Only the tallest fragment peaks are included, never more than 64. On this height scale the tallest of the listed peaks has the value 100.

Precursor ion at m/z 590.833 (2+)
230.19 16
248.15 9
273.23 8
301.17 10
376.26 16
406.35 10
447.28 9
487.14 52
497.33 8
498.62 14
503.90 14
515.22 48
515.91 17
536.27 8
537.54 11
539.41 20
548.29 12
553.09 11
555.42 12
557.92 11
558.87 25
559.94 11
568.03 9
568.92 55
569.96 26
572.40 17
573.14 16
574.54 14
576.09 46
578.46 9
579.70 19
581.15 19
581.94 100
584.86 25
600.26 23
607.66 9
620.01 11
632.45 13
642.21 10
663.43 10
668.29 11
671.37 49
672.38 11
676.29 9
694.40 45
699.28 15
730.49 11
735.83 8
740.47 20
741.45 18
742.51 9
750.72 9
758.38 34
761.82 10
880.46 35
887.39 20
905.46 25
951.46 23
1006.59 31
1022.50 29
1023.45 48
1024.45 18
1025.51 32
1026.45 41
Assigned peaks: 694.40: y6+, 880.46: y8+, 301.17: b1+, 487.14: b3+, 600.26: b4+, 671.37: b5+, 758.38: b6+, 905.46: b7+, 1006.59: b8+, 740.47: b6-H2O+, 887.39: b7-H2O+, 273.23: a1+, 581.94: parent-H2O++, 672.38: b5+ 13C
Putative peptide: (+229.16)-AGELASFTR
Estimated probability: 0.99
Chemical formula: C49[13C]4H86N13[15N]O16 | Calculated monoisotopic mass: 1179.6451 Da | Intensity explained: 35% | Cleavages seen: 7 of 8 | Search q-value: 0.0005 | Protein match: N-acetylglucosamine-1-phosphodiester alpha-N-acetylglucosaminidase (Nagpa, Q8BJ48) | Protein positions: 440-448 | Taxon: Mus musculus | Measured neutral mass: 1179.651 Da

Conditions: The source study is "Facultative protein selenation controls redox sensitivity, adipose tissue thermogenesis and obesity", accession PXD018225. The biological material was derived from Mus musculus. The protease here was trypsin. Setup: LTQ Orbitrap Velos, CID. MS2 resolution: low (0.5 m/z tolerance).